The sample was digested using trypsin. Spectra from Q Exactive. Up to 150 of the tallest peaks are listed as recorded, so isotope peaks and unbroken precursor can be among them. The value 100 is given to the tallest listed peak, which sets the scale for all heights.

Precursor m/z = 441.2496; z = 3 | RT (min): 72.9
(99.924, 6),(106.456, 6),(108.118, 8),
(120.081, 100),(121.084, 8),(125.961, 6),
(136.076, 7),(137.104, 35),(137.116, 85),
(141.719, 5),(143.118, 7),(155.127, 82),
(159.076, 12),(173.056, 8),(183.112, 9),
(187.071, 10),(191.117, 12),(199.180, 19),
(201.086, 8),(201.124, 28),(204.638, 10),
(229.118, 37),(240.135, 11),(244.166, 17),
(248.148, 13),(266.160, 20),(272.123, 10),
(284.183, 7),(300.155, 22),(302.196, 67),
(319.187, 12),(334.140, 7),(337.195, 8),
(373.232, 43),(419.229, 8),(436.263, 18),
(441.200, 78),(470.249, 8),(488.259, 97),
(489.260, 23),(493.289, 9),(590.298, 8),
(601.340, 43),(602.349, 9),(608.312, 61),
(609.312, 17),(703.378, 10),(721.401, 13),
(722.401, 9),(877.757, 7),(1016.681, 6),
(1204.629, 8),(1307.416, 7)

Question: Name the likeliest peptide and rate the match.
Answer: K[+8.0142]EAVGDLLDAFK[+8.0142] [firm, 99%]

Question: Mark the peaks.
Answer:
* 155.127 = y1
* 302.196 = y2
* 373.232 = y3
* 488.259 = y4
* 601.340 = y5
* 266.160 = b2
* 337.195 = b3
* 436.263 = b4
* 493.289 = b5
* 608.312 = b6
* 721.401 = b7
* 137.116 = y1-H2O
* 284.183 = y2-H2O
* 470.249 = y4-H2O
* 248.148 = b2-H2O
* 319.187 = b3-H2O
* 590.298 = b6-H2O
* 703.378 = b7-H2O
* 159.076 = internal-DA-CO
* 173.056 = internal-GD
* 187.071 = internal-DA
* 201.086 = internal-EA
* 201.124 = internal-DL-CO
* 229.118 = internal-DL
* 272.123 = internal-VGD
* 300.155 = internal-EAV
* 334.140 = internal-DAF
* 120.081 = imm(F)
* 121.084 = imm(F) 13C
* 489.260 = y4 13C
* 609.312 = b6 13C
* 722.401 = b7 13C

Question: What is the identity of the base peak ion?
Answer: That's imm(F) at m/z 120.081, in other words the immonium ion of phenylalanine.

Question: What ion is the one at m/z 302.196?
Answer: m/z 302.196 = y2; the last 2 residues (FK), charge 1+.

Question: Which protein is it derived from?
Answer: Eukaryotic translation initiation factor 4 gamma 1 (EIF4G1, Q04637), residues 524 to 535.